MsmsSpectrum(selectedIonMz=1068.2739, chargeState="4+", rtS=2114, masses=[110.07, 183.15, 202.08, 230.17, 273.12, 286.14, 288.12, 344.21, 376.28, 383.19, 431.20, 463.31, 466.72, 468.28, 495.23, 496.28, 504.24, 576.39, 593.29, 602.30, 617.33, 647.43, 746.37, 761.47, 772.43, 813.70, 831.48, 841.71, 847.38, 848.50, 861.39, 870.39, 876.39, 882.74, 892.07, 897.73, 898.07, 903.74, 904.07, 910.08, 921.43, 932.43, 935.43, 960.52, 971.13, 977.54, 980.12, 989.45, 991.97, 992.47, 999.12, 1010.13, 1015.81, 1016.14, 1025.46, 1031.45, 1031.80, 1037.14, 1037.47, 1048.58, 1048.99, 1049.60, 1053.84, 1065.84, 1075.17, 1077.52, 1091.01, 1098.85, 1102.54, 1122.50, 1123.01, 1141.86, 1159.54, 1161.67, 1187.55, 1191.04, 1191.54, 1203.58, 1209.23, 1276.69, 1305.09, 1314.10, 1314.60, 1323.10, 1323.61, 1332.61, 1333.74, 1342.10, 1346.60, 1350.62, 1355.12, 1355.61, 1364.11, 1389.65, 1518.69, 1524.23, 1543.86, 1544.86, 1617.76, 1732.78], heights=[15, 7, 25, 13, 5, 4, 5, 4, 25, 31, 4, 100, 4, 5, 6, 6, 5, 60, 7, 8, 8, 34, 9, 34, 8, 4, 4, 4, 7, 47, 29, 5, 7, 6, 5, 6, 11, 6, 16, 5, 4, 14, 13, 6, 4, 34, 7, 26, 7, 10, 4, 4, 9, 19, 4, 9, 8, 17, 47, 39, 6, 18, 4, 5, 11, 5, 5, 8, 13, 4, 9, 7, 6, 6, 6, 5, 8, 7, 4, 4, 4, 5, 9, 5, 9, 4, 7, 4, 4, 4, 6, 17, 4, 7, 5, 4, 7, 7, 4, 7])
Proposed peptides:
1) (+229.16)-NC(+57.02)LEDAGLTADEVDHINM(+15.99)HGTSTPLGDIAESNAISK(+229.16) - near certain
PTMs: a TMT 6/10/11-plex tag on the N-terminus, carbamidomethylation on C2, oxidation on M18 and a TMT 6/10/11-plex tag on K36; Molecular formula: C172[13C]8H291N47[15N]2O66S2; Precursor mass error: +2.2 ppm; Intensity explained: 69%; Cleavages seen: 29 of 35; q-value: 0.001
What each peak is: 376.28: y1 | 463.31: y2 | 576.39: y3 | 647.43: y4 | 761.47: y5 | 848.50: y6 | 977.54: y7 | 1048.58: y8 | 1161.67: y9 | 1276.69: y10 | 1543.86: y13 | 772.43: y13²⁺ | 344.21: b1 | 504.24: b2 | 617.33: b3 | 746.37: b4 | 861.39: b5 | 932.43: b6 | 989.45: b7 | 1102.54: b8 | 1203.58: b9 | 1389.65: b11 | 1518.69: b12 | 1617.76: b13 | 1732.78: b14 | 935.43: b15²⁺ | 991.97: b16²⁺ | 1048.99: b17²⁺ | 1122.50: b18²⁺ | 1191.04: b19²⁺ | 1364.11: b23²⁺ | 1037.14: b27³⁺ | 831.48: y6-NH3 | 960.52: y7-NH3 | 1355.12: b23-H2O²⁺ | 1355.61: b23-NH3²⁺ | 273.12: SNA internal | 286.14: STP internal | 288.12: TAD internal | 383.19: PLGD internal | 496.28: PLGDI internal | 110.07: Imm-H | 230.17: cleaved tag | 992.47: b16²⁺+i | 1037.47: b27³⁺+i | 1123.01: b18²⁺+i | 1191.54: b19²⁺+i | 1544.86: y13+i

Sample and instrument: The sample under study is from Chryseobacterium sp. P567. Experimental condition: strain: WX1; material: cells; time: 24 h; medium: doxycycline degradation medium. Digestion was done with trypsin. The spectra come from Orbitrap Exploris 480, and fragmentation was by HCD.